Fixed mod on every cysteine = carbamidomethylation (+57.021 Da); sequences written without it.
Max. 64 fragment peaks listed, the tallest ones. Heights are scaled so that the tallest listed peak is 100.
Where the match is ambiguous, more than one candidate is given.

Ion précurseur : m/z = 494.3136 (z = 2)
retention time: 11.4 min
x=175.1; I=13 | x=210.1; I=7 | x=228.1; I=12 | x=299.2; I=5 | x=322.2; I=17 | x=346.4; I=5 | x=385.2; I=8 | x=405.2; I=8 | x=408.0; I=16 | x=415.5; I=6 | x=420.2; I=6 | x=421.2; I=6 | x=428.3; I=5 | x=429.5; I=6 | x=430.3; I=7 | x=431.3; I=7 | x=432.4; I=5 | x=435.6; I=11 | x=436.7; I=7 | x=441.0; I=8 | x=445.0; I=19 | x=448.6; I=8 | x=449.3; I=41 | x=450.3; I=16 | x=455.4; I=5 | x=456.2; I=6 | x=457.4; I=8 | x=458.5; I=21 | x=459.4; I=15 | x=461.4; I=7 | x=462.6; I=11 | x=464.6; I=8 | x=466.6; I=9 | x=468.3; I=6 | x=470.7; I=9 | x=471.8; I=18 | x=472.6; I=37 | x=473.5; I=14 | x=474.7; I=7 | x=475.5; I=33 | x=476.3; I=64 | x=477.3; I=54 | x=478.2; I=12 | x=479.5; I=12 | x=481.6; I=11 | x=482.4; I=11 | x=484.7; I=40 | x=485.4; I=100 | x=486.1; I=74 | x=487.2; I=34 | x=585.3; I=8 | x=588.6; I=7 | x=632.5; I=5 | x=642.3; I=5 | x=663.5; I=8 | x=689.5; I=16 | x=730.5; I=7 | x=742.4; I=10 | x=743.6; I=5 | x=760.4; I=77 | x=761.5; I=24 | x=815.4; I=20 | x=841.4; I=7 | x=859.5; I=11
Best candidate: VKATLEKAK
Match confidence: 0.99
Calculated mass: 986.6124 Da; Precursor error: +0.2 ppm; Explained intensity: 31%; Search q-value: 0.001; Neutral mass: 986.613 Da
Fragment annotation: 346.4 (y_3) | 475.5 (y_4) | 588.6 (y_5) | 689.5 (y_6) | 760.4 (y_7) | 445.0 (y_8++) | 228.1 (b_2) | 299.2 (b_3) | 642.3 (b_6) | 841.4 (b_8) | 457.4 (y_4-H2O) | 210.1 (b_2-H2O) | 742.4 (y_7-H2O or a_7) | 485.4 (precursor-H2O++) | 761.5 (y_7 isotope)

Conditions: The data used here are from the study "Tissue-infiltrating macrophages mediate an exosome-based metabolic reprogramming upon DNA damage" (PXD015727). Taxonomy: Mus musculus. The sample: run type: fraction series; material: bone marrow-derived macrophage conditioned medium; medium: serum-free medium; time: 24 hours culture; extract: SDS-PAGE gel slices, in-gel trypsin digest. The peptides come from proteins digested with trypsin. The instrument used was LTQ Orbitrap. MS2 resolution: low (0.5 m/z tolerance).